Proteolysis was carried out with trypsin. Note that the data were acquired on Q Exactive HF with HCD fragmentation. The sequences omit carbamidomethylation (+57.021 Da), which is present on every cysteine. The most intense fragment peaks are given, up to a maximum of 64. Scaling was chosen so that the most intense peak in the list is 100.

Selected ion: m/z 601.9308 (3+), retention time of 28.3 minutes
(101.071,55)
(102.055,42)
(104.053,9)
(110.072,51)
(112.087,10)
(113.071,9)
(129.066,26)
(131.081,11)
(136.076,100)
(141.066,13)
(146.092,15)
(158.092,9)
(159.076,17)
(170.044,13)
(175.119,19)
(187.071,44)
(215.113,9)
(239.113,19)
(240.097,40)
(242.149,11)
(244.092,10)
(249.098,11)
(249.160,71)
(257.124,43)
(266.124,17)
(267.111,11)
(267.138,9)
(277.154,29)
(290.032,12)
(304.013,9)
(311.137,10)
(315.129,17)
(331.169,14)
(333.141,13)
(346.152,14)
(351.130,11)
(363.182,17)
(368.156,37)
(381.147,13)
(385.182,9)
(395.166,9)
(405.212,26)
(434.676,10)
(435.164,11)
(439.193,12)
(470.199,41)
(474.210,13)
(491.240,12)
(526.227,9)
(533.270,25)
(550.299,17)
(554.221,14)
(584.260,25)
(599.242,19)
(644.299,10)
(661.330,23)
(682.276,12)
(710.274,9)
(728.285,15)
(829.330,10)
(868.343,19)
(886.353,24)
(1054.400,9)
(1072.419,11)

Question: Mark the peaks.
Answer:
333.141,y3 +QDA
470.199,y4 +H
599.242,y5 +E
728.285,y6 +E
829.330,y7 +T
886.353,y8 +G
1072.419,y10 +GE
277.154,b2 +YL
405.212,b3 +Q
533.270,b4 +Q
661.330,b5 +Q
187.071,y2-H2O
315.129,y3-H2O
710.274,y6-H2O
868.343,y8-H2O
434.676,y8-H2O²⁺
435.164,y8-NH3²⁺
1054.400,y10-H2O
644.299,b5-NH3
249.160,a2
129.066,int(AG)
131.081,int(GT-CO)
141.066,int(GT-H2O)
159.076,int(GT)
239.113,int(EH-CO)
242.149,int(LQ)
244.092,int(QD)
249.098,int(EH-H2O)
257.124,int(QQ)
266.124,int(HQ)
267.111,int(EH)
385.182,int(QQQ)
395.166,int(EHQ)
101.071,imm Q
102.055,imm E
110.072,imm H
136.076,imm Y

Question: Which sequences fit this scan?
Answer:
1. YLQQQAGEGTEEHQDA	99%

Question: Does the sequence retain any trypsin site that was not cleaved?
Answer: The peptide contains none.